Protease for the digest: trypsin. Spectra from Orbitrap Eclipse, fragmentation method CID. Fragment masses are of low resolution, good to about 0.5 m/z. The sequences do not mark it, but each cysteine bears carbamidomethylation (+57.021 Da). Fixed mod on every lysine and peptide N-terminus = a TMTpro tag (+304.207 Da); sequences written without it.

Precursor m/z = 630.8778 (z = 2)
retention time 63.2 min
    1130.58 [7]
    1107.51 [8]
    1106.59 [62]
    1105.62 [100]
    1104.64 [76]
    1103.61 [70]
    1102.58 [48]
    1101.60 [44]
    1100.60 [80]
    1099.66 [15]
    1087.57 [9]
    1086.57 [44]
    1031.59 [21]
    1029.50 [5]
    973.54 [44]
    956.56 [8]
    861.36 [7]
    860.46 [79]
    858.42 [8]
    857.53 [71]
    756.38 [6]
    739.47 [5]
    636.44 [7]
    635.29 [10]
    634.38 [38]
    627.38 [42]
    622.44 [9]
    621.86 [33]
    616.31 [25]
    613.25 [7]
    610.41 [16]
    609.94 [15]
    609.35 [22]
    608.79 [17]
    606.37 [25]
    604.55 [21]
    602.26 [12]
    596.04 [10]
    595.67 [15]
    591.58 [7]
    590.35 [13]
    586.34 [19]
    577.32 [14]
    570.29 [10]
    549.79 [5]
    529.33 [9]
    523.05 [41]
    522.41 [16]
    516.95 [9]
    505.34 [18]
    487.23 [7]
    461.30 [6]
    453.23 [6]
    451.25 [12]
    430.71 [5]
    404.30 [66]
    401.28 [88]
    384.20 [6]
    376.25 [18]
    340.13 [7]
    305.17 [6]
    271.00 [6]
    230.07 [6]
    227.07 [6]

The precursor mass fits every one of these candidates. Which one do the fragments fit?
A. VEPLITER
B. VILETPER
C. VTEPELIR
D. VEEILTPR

The answer is C. Matched b and y fragment ions: 3 for A, 6 for B, 10 for C and 3 for D.

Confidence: 99%
Interpreted peaks:
m/z 305.17: y5-H2O++
m/z 376.25: a1
m/z 384.20: y3-NH3
m/z 401.28: y3
m/z 404.30: b1
m/z 487.23: b2-H2O
m/z 505.34: b2
m/z 606.37: a3
m/z 609.35: y5-H2O
m/z 616.31: b3-H2O
m/z 621.86: precursor-H2O++
m/z 627.38: y5
m/z 634.38: b3
m/z 635.29: b3 13C
m/z 739.47: y6-NH3
m/z 756.38: y6
m/z 857.53: y7
m/z 858.42: y7 13C
m/z 860.46: b5
m/z 861.36: b5 13C
m/z 956.56: b6-NH3
m/z 973.54: b6
m/z 1086.57: b7
m/z 1087.57: b7 13C